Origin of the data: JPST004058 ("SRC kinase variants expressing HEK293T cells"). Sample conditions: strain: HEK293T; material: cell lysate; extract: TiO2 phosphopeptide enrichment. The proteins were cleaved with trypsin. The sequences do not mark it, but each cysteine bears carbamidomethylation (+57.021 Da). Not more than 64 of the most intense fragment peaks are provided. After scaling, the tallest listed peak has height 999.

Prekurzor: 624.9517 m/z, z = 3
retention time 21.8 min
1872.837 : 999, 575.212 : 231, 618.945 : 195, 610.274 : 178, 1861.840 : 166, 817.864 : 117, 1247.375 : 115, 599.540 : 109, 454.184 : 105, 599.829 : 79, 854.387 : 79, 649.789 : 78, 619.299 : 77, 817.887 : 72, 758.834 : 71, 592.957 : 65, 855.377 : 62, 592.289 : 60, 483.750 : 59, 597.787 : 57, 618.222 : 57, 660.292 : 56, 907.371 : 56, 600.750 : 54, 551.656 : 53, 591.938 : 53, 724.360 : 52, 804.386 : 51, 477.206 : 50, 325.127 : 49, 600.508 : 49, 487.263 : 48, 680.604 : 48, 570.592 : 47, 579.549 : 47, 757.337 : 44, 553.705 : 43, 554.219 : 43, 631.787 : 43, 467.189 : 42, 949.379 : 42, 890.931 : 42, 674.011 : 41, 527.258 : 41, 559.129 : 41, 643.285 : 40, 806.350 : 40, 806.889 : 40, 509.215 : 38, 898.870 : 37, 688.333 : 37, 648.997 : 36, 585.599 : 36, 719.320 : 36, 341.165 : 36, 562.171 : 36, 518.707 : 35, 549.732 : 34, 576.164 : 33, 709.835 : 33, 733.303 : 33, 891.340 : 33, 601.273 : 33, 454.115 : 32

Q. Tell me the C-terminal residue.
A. The residue is arginine (R).

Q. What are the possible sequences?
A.
  THTDVGLLEY[Phospho]QHHSR, probability 0.99

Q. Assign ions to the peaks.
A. 454.184: y6²⁺, 483.750: b9²⁺, 518.707: y7²⁺, 592.289: precursor-H3PO4³⁺, 618.945: precursor-H2O³⁺, 631.787: y9²⁺, 660.292: y10²⁺, 709.835: y11²⁺, 724.360: b7, 758.834: y12-NH3²⁺, 806.350: b13²⁺, 817.864: y13²⁺, 907.371: y6, 1872.837: precursor

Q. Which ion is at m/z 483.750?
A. m/z: 483.750 | Ion: b9²⁺ | Description: the first 9 residues (THTDVGLLE), charge 2+

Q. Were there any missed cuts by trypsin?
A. Missed cleavages: none.